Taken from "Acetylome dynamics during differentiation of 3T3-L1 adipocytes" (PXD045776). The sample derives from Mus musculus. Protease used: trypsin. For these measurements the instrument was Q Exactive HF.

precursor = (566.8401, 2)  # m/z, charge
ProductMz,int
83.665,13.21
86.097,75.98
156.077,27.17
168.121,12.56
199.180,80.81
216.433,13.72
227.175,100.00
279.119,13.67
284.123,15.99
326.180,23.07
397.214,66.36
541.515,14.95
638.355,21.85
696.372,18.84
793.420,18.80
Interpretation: LLLPGELAK[+42.0106]H
Confidence in the match: 0.99
Modified residues: acetylation on K9 | Chemical formula: C53H89N13O14 | Precursor mass error: +0.4 ppm | Precursor neutral mass: 1131.666 Da | Termini: one end was not made by the enzyme | Stretches of unproven order: G5-L7
Fragment assignments: imm L/I at 86.097, y1 at 156.077, a2 at 199.180, b2 at 227.175, internal-PGE at 284.123, y2 at 326.180, y3 at 397.214, internal-PGELAK[+42.0106] at 638.355, y6 at 696.372, y7 at 793.420